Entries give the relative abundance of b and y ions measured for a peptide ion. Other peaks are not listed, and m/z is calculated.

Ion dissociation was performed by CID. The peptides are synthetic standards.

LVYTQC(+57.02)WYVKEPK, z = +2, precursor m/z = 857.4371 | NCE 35
[
244.166 : 3 y2
373.208 : 8 y3
376.223 : 2 b3
475.261 : 4 y7++
477.271 : 4 b4
501.303 : 19 y4
555.276 : 4 y8++
600.372 : 14 y5
605.329 : 4 b5
619.305 : 7 y9++
669.829 : 17 y10++
671.337 : 2 b10++
735.858 : 3 b11++
751.361 : 100 y11++
763.435 : 19 y6
765.360 : 4 b6
784.384 : 3 b12++
800.895 : 27 y12++
949.514 : 11 y7
951.439 : 3 b7
1109.545 : 30 y8
1114.503 : 10 b8
1213.571 : 13 b9
1237.603 : 14 y9
1338.651 : 14 y10
1341.666 : 4 b10
1470.709 : 44 b11
1501.714 : 13 y11
]

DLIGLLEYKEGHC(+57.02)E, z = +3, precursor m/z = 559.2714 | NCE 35
[
229.118 : 21 b2
342.202 : 10 b3
399.224 : 2 b4
461.690 : 3 y7++
502.171 : 1 y4
512.308 : 3 b5
523.300 : 2 b9++
526.211 : 6 y8++
582.753 : 8 y9++
625.392 : 2 b6
631.214 : 4 y5
639.295 : 7 y10++
667.806 : 88 y11++
724.348 : 100 y12++
764.877 : 2 b13++
]

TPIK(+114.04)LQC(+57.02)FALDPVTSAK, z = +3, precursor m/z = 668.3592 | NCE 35
[
199.108 : 1 b2
301.679 : 5 y6++
305.182 : 2 y3
312.192 : 18 b3
334.211 : 1 b5++
359.193 : 2 y7++
398.240 : 4 b6++
406.230 : 4 y4
415.735 : 2 y8++
451.253 : 3 y9++
478.255 : 10 b7++
505.298 : 3 y5
524.787 : 8 y10++
551.789 : 32 b8++
554.330 : 12 b4
587.308 : 64 b9++
602.351 : 94 y6
604.803 : 16 y11++
643.850 : 29 b10++
701.363 : 57 b11++
717.378 : 95 y7
725.374 : 8 y13++
749.890 : 2 b12++
795.472 : 23 b6
799.424 : 3 b13++
830.462 : 100 y8
846.443 : 21 y14++
849.948 : 5 b14++
893.464 : 9 b15++
901.499 : 66 y9
902.985 : 34 y15++
928.982 : 6 b16++
951.511 : 6 y16++
955.503 : 8 b7
1048.567 : 16 y10
1102.571 : 3 b8
1173.609 : 3 b9
1208.598 : 4 y11
1401.719 : 1 b11
]

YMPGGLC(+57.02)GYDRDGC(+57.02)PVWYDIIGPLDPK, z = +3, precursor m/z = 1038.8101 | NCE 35
[
569.329 : 11 y5
626.351 : 28 y6
739.435 : 17 y7
756.909 : 6 y13++
801.810 : 11 b14++
852.519 : 11 y8
899.871 : 11 b16++
967.546 : 17 y9
992.911 : 22 b17++
1000.999 : 11 y17++
1074.442 : 11 b18++
1130.609 : 28 y10
1131.956 : 17 b19++
1168.554 : 11 y20++
1188.498 : 17 b20++
1245.040 : 44 b21++
1248.570 : 17 y21++
1273.551 : 17 b22++
1316.688 : 22 y11
1362.133 : 6 y24++
1378.619 : 11 b24++
1410.660 : 100 y25++
1436.132 : 78 b25++
1512.810 : 11 y13
1602.613 : 11 b14
]

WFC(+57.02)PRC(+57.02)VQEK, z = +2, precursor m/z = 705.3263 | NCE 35
[
276.155 : 8 y2
332.160 : 2 y5++
334.155 : 29 b2
404.214 : 5 y3
458.737 : 5 y7++
494.186 : 27 b3
503.282 : 8 y4
538.752 : 100 y8++
567.752 : 3 b8++
591.238 : 5 b4
612.287 : 41 y9++
632.273 : 19 b9++
663.313 : 13 y5
747.340 : 8 b5
819.414 : 3 y6
907.370 : 5 b6
916.467 : 89 y7
1006.439 : 33 b7
1076.498 : 57 y8
1134.497 : 52 b8
1223.566 : 6 y9
1263.540 : 43 b9
]

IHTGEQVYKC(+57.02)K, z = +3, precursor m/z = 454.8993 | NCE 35
[
251.150 : 25 b2
299.655 : 5 y4++
307.143 : 3 y2
333.664 : 3 b6++
349.189 : 2 y5++
352.198 : 3 b3
413.218 : 7 y6++
435.238 : 5 y3
506.250 : 15 y8++
538.262 : 3 b5
556.774 : 100 y9++
598.302 : 15 y4
608.793 : 5 b10++
625.303 : 12 y10++
666.321 : 4 b6
697.370 : 4 y5
765.389 : 1 b7
]

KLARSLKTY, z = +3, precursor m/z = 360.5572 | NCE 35
[
182.081 : 15 y1
283.129 : 8 y2
399.271 : 15 b7++
419.743 : 31 y7++
476.285 : 100 y8++
]

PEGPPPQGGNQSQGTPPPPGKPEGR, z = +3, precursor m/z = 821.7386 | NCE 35
[
232.140 : 2 y2
284.124 : 3 b3
370.706 : 5 y7++
381.177 : 2 b4
419.233 : 27 y8++
458.236 : 11 y4
467.759 : 18 y9++
478.230 : 3 b5
516.285 : 100 y10++
566.809 : 2 y11++
575.282 : 2 b6
586.331 : 2 y5
595.320 : 2 y12++
643.352 : 4 y6
659.349 : 2 y13++
702.865 : 2 y14++
703.341 : 14 b7
740.405 : 18 y7
760.362 : 4 b8
766.894 : 1 y15++
837.458 : 19 y8
852.427 : 4 y17++
880.937 : 12 y18++
931.427 : 3 b10
934.510 : 23 y9
944.967 : 1 y19++
993.493 : 17 y20++
1003.490 : 1 b21++
1031.563 : 54 y10
1042.019 : 36 y21++
1059.485 : 5 b11
1090.546 : 18 y22++
1116.538 : 6 b23++
1119.057 : 61 y23++
1132.611 : 2 y11
1146.517 : 2 b12
1183.578 : 7 y24++
1189.632 : 6 y12
1274.576 : 2 b13
1331.597 : 1 b14
1432.645 : 23 b15
]

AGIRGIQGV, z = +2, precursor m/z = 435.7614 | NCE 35
[
129.066 : 7 b2
175.108 : 41 y2
242.150 : 2 b3
284.682 : 17 b6++
303.166 : 18 y3
348.711 : 29 b7++
371.732 : 5 y7++
377.222 : 37 b8++
398.251 : 12 b4
400.243 : 3 y8++
455.272 : 3 b5
473.272 : 9 y5
568.357 : 50 b6
629.373 : 8 y6
696.415 : 100 b7
742.457 : 1 y7
753.437 : 13 b8
]

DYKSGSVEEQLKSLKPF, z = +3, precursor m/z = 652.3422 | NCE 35
[
252.663 : 2 y4++
263.139 : 31 y2
391.234 : 5 y3
407.193 : 3 b3
433.698 : 2 b8++
494.225 : 5 b4
504.318 : 3 y4
545.319 : 14 y9++
551.246 : 3 b5
562.249 : 2 b10++
591.350 : 14 y5
609.840 : 10 y10++
618.791 : 5 b11++
638.278 : 14 b6
659.374 : 2 y11++
682.838 : 3 b12++
702.890 : 5 y12++
719.445 : 12 y6
726.354 : 5 b13++
731.401 : 26 y13++
737.346 : 3 b7
774.917 : 100 y14++
782.896 : 17 b14++
832.529 : 5 y7
838.965 : 21 y15++
846.944 : 57 b15++
866.389 : 5 b8
895.470 : 7 b16++
960.588 : 2 y8
995.432 : 3 b9
1123.490 : 3 b10
1236.574 : 2 b11
]

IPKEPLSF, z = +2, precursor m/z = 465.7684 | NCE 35
[
166.086 : 13 y1
211.144 : 3 b2
234.644 : 3 b4++
253.118 : 57 y2
339.239 : 2 b3
360.700 : 2 y6++
366.202 : 2 y3
383.229 : 10 b7++
409.226 : 100 y7++
565.334 : 2 b5
592.298 : 1 y5
678.419 : 17 b6
720.393 : 12 y6
765.451 : 8 b7
817.445 : 25 y7
]